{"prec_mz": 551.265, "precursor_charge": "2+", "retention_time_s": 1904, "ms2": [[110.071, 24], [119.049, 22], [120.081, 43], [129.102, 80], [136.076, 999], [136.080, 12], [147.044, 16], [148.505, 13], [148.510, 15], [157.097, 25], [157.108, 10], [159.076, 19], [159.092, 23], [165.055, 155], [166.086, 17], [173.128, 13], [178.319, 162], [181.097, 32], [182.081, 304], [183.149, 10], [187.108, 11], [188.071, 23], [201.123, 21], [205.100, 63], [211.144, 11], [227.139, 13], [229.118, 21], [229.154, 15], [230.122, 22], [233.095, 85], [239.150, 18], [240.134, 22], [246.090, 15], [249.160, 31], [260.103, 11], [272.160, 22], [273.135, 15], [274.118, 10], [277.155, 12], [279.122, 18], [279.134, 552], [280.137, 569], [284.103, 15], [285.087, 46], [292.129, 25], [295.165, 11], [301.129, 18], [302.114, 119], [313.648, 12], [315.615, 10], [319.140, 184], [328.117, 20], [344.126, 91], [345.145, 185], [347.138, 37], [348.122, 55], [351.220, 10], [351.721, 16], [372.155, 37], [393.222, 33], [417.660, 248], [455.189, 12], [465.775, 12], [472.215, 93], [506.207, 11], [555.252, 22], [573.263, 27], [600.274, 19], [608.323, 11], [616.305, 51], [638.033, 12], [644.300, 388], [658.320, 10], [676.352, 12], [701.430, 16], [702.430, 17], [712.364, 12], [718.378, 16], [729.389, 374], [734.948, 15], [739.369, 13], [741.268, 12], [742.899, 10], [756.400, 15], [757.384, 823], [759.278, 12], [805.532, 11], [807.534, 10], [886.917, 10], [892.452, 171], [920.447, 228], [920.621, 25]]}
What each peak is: 182.081 is y1 +Y, 345.145 is y2 +Y, 472.215 is b4, 573.263 is b5 +T, 644.300 is b6 +A, 757.384 is b7 +L, 920.447 is b8 +Y, 455.189 is b4-NH3, 555.252 is b5-H2O, 313.648 is b6-H2O^2+, 739.369 is b7-H2O, 616.305 is a6, 729.389 is a7, 892.452 is a8, 249.160 is internal LY-CO, 277.155 is internal LY, 136.076 is Imm-Y
Peptide: RAEDTALYY (80%); else RAEDTAIYY (20%)
The sequence fits with Ile and with Leu.
Observed mass: 1100.515 Da

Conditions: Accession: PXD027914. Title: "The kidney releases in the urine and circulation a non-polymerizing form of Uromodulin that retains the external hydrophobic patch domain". The sample is from Homo sapiens. Sample details: method: Orbitrap Fusion Lumos, chymotrypsin digest, EThcD. The proteins had been digested by chymotrypsin. Ions fragmented via HCD.